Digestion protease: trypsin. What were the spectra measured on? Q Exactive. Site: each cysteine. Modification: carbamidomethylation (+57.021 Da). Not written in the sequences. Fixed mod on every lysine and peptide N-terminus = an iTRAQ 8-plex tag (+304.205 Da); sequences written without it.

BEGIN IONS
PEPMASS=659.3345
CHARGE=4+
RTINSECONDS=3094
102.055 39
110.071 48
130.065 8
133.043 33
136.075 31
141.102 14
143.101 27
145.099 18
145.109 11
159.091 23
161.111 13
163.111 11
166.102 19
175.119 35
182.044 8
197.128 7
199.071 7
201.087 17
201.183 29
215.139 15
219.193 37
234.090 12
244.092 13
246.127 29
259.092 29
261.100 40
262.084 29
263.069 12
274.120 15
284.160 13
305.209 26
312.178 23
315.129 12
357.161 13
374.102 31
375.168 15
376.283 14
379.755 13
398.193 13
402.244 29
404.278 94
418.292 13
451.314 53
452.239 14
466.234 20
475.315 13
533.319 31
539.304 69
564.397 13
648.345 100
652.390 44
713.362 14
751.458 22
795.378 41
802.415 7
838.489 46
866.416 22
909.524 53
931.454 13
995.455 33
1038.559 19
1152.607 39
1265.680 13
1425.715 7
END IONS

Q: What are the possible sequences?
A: VEDM[Oxidation]AELTCLNEASVLHNLR (very strong)

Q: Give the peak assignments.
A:
mz,ion
102.055,imm(E)
110.071,imm(H)
133.043,imm(C(cam))
175.119,y1
197.128,internal LT-H2O
201.087,internal AE
215.139,internal LT
234.090,internal TC-CO
244.092,internal NE
246.127,internal CL-CO
262.084,internal TC
263.069,internal DM[Oxidation]
274.120,internal CL
305.209,intact tag
315.129,internal NEA
375.168,internal LTC
376.283,a1
402.244,y3
404.278,b1
533.319,b2
539.304,y4
648.345,b3
652.390,y5
713.362,y12²⁺
751.458,y6
795.378,b4
802.415,b5-CH4SO
838.489,y7
866.416,b5
909.524,y8
931.454,b6-CH4SO
995.455,b6
1038.559,y9
1152.607,y10
1265.680,y11
1425.715,y12

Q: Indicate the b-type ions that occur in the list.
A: b1, b2, b3, b4, b5 and b6.